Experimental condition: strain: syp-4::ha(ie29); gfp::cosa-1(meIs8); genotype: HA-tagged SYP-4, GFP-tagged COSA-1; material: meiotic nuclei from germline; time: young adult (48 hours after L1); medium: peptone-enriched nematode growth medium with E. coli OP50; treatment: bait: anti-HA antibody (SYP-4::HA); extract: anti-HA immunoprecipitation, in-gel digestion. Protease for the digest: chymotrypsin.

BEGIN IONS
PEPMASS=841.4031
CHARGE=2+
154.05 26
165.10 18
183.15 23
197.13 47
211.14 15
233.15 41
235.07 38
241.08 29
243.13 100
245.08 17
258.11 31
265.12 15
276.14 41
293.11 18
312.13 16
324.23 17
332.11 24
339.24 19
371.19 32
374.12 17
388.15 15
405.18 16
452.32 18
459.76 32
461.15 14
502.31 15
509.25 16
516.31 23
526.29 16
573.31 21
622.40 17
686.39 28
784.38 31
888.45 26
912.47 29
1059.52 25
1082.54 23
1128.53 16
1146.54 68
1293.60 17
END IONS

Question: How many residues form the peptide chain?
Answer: The peptide has 14 residues.

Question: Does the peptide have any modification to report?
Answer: Yes. To report: oxidation on M2.

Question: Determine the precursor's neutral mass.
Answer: The calculation (m/z − 1.00728) × 2 returns 1680.792 Da.

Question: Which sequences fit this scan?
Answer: SM[Oxidation]KPILSDEEFQEL
Certainty: near certain

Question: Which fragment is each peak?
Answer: 235.07 is b_2 | 243.13 is y_2-H2O | 324.23 is PIL internal | 332.11 is SDE internal | 339.24 is KPI internal | 371.19 is y_3-H2O | 374.12 is DEE internal | 405.18 is EFQ internal | 452.32 is KPIL internal | 461.15 is SDEE internal | 509.25 is b_9++ | 526.29 is PILSD internal | 573.31 is b_5 | 622.40 is b_6-CH4SO | 686.39 is b_6 | 888.45 is b_8 | 1082.54 is b_10-CH4SO | 1128.53 is b_10-H2O | 1146.54 is b_10 | 1293.60 is b_11